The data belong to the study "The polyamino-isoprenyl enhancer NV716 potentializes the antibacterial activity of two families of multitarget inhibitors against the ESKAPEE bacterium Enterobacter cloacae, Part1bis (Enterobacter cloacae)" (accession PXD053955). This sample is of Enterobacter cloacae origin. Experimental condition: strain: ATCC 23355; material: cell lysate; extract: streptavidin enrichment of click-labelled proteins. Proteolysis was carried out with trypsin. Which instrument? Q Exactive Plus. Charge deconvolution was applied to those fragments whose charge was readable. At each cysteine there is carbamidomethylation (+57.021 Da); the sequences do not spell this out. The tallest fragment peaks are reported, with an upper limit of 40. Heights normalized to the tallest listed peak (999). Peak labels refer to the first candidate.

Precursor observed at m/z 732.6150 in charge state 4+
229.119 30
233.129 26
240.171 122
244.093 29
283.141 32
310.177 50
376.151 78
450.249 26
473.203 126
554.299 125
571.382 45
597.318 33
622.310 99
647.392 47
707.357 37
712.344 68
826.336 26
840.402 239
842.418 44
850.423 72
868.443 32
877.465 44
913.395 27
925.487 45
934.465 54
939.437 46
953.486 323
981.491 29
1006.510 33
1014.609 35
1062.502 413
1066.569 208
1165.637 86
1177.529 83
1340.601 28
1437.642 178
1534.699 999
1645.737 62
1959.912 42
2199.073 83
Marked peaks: 622.310 = y4 | 850.423 = y6 +LD | 1062.502 = y8 +PD | 1177.529 = y9 +D | 1340.601 = y10 +Y | 1437.642 = y11 +P | 1534.699 = y12 +P | 450.249 = b5 | 597.318 = b6 +F | 712.344 = b7 +D | 840.402 = b8 +Q | 953.486 = b9 +L | 1066.569 = b10 +L | 1165.637 = b11 +V | 1645.737 = y13-H2O | 2199.073 = y18-NH3 | 925.487 = a9 | 229.119 = internal VE | 244.093 = internal DQ | 376.151 = internal PYD | 473.203 = internal PPYD
Call: HVGVGFDQLLVVEPPYDPDLDFHYR (very strong, 99%)
Modifications: none; Molecular formula: C137H195N33O39; Calculated monoisotopic mass: 2926.4290 Da; Source protein: Diaminopimelate epimerase (dapF, A0A7H8ULA2); Location: 37-61; Taxon: Enterobacter cloacae; Neutral mass: 2926.431 Da